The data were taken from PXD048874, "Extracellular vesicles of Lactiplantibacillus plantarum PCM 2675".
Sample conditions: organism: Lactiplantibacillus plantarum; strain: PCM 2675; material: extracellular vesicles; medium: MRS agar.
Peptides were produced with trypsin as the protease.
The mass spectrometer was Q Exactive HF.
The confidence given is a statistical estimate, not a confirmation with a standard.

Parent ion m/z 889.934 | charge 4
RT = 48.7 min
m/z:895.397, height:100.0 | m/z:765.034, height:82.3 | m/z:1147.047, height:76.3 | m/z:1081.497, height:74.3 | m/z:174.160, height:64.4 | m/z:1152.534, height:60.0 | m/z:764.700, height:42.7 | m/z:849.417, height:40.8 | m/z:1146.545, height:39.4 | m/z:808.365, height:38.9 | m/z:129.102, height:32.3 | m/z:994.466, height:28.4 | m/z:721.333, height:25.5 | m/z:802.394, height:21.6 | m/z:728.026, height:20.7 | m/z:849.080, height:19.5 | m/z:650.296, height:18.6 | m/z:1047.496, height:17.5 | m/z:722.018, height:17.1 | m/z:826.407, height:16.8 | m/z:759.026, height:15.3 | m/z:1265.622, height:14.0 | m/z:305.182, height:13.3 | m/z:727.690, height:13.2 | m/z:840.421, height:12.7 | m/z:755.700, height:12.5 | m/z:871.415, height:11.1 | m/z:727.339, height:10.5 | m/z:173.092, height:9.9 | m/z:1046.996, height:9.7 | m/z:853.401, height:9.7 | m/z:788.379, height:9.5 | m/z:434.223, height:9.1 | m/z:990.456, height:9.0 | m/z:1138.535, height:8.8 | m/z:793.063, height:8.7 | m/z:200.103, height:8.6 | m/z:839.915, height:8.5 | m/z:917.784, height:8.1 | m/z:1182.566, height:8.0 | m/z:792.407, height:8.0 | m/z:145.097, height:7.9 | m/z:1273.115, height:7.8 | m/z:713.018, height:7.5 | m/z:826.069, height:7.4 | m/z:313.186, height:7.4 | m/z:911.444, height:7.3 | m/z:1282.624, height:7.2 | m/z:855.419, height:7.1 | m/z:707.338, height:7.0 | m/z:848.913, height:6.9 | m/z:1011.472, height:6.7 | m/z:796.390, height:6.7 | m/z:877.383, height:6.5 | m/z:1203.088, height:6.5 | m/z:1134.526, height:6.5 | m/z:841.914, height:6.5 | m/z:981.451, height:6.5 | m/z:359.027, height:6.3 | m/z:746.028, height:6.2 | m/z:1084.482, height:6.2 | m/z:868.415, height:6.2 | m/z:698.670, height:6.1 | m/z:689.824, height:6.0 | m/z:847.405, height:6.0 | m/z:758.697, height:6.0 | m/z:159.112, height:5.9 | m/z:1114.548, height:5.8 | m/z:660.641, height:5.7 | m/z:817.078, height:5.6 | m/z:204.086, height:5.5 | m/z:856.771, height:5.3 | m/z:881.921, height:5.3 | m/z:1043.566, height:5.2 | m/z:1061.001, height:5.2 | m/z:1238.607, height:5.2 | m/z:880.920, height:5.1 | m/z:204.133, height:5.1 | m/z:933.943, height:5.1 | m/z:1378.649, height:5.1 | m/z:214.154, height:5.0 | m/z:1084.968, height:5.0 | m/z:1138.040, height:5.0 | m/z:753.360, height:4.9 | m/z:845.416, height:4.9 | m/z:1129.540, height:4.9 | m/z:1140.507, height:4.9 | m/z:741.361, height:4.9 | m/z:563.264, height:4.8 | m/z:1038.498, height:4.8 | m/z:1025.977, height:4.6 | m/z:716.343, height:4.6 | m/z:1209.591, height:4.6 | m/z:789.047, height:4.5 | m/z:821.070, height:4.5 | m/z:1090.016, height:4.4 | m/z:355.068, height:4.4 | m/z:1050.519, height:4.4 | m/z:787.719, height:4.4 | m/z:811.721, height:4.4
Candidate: TAVDSLHAM(+15.99)AHEVKTQEDIAQIASVSSASEETGK
Conf.: 99%
Modified residues: oxidation on M9
Chemical formula: C147H242N42O58S
Theoretical neutral mass: 3555.6999 Da
Bond coverage: 18 of 33
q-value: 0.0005
Order taken from the database: T1-A2, V3-V13, K14-Q16, E17-D18, G33-K34
Peak labels:
129.10: y1-H2O
145.10: a2
173.09: b2
200.10: internal AQ
204.13: y2
305.18: y3
313.19: internal IAQ
434.22: y4
563.26: y5
650.30: y6
660.64: b18+++
689.82: b13++
721.33: y7
722.02: b20+++
764.70: b21+++
765.03: b21+++ isotope
802.39: b22+++
808.37: y8
826.07: b23+++
826.41: b23+++ isotope
868.42: b16++
877.38: y9-H2O
895.40: y9
911.44: y18++
981.45: b18-H2O++
990.46: b18++
994.47: y10
1047.00: b19++
1047.50: b19++ isotope
1081.50: y11
1134.53: y12-H2O
1138.04: b21-NH3++
1138.54: b21-NH3++ isotope
1146.55: b21++
1147.05: b21++ isotope
1152.53: y12
1203.09: b22++
1238.61: b23++
1265.62: y13
1273.12: b24-H2O++
1378.65: b13